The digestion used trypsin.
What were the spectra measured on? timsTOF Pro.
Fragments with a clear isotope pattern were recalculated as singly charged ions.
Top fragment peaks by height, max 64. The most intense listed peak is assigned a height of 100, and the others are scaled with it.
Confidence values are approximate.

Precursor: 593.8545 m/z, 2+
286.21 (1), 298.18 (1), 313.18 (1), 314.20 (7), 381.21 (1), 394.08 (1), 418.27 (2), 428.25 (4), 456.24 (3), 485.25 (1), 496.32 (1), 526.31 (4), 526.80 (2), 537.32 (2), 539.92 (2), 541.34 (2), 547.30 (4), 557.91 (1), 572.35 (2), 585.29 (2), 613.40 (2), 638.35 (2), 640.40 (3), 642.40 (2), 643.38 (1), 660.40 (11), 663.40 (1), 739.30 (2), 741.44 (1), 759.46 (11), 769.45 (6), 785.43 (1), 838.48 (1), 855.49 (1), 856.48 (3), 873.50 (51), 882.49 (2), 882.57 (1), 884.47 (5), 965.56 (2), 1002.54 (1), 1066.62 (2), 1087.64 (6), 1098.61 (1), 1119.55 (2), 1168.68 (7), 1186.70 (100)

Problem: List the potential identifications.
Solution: VK(+86.04)NVLELTGK (confidence 0.90)

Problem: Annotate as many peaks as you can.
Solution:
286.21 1 ?
298.18 1 ?
313.18 1 ?
314.20 7 b_2
381.21 1 ?
394.08 1 ?
418.27 2 ?
428.25 4 b_3
456.24 3 internal NVLE
485.25 1 ?
496.32 1 ?
526.31 4 ?
526.80 2 ?
537.32 2 ?
539.92 2 ?
541.34 2 internal K(+86.04)NVL
547.30 4 y_5
557.91 1 ?
572.35 2 ?
585.29 2 ?
613.40 2 ?
638.35 2 ?
640.40 3 b_5
642.40 2 ?
643.38 1 ?
660.40 11 y_6
663.40 1 ?
739.30 2 ?
741.44 1 y_7-H2O
759.46 11 y_7
769.45 6 b_6
785.43 1 ?
838.48 1 ?
855.49 1 y_8-H2O
856.48 3 y_8-NH3
873.50 51 y_8
882.49 2 ?
882.57 1 ?
884.47 5 ?
965.56 2 b_8-H2O
1002.54 1 ?
1066.62 2 ?
1087.64 6 y_9
1098.61 1 ?
1119.55 2 ?
1168.68 7 ?
1186.70 100 p

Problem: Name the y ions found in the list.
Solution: y5, y6, y7, y8 and y9.

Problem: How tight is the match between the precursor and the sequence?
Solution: The calculated m/z equals 593.8557; accordingly, the error equals -2.1 ppm.

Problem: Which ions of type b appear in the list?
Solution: b2, b3, b5 and b6.

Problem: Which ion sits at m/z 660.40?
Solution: Peak at m/z 660.40, assigned y_6: the last 6 residues (LELTGK), charge 1+.